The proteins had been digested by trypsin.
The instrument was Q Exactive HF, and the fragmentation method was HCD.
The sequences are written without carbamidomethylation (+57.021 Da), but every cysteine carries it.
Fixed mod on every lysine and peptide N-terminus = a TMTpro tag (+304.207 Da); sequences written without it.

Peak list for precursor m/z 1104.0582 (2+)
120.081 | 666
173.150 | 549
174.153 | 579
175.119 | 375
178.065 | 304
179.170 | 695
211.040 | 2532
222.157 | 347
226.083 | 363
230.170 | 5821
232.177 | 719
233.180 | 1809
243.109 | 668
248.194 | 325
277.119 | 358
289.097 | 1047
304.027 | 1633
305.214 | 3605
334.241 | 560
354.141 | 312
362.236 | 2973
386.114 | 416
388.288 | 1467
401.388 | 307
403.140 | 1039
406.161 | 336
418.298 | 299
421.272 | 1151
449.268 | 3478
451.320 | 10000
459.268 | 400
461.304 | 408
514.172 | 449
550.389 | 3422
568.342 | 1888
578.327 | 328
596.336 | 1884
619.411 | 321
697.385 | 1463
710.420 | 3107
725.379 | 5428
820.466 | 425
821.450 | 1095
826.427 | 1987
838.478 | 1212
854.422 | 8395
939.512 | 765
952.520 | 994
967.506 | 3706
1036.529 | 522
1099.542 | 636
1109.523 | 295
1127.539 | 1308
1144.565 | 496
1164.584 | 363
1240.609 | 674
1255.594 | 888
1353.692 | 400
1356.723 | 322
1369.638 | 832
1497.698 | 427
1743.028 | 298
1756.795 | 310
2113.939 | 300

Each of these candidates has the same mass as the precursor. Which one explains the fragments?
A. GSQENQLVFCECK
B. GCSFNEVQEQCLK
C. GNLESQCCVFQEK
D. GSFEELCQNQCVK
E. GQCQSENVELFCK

Answer D: GSFEELCQNQCVK. The b and y ion matches total 4 for A, 3 for B, 3 for C, 18 for D and 3 for E.

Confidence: very high, 99%
Peak labels: 451.320 y1, 550.389 y2, 710.420 y3, 838.478 y4, 952.520 y5, 1240.609 y7, 1353.692 y8, 362.236 b1, 449.268 b2, 596.336 b3, 725.379 b4, 854.422 b5, 967.506 b6, 1127.539 b7, 1255.594 b8, 1369.638 b9, 1497.698 b10, 1756.795 b12, 820.466 y4-18, 821.450 y4-17, 578.327 b3-18, 1109.523 b7-18, 334.241 a1, 421.272 a2, 568.342 a3, 697.385 a4, 826.427 a5, 939.512 a6, 1099.542 a7, 243.109 internal QN, 277.119 internal FE, 289.097 internal CQ, 403.140 internal CQN, 406.161 internal FEE, 120.081 imm. F, 305.214 cleaved tag